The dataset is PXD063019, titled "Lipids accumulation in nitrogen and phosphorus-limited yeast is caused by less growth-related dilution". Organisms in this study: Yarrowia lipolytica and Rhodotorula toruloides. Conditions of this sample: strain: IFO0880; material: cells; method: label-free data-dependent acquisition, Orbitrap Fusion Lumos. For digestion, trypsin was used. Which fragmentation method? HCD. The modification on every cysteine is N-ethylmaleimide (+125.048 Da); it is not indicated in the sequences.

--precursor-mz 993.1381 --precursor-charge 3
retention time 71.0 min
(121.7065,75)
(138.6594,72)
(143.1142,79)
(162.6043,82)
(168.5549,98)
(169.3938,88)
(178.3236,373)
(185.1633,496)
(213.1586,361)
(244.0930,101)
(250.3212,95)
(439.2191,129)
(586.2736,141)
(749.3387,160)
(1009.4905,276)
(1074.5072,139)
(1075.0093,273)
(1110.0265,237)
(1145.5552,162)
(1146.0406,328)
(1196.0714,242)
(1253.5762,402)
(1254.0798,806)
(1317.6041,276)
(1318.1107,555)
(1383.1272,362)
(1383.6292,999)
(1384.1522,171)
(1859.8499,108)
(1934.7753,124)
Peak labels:
m/z 439.2191: y3 +YEK
m/z 749.3387: y5 +YF
m/z 1074.5072: y18^2
m/z 1110.0265: y19^2 +A
m/z 1145.5552: y20^2 +A
m/z 1196.0714: y21^2 +T
m/z 1253.5762: y22^2 +D
m/z 1317.6041: y23^2 +Q
m/z 1383.1272: y24^2 +M
m/z 213.1586: b2 +VI
m/z 185.1633: a2
m/z 1075.0093: y18^2 13C
m/z 1254.0798: y22^2 13C
m/z 1318.1107: y23^2 13C
m/z 1383.6292: y24^2 13C
ID: VIMQDTAAMAQRPESTADQIAYFYEK (90%)
Monoisotopic mass: 2976.3997 Da
Precursor error: -2.4 ppm
Explained intensity: 72%
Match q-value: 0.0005
Neutral mass: 2976.392 Da
Order not fixed by the main ion series: V1-I2, M9-A21, Y22-F23, Y24-K26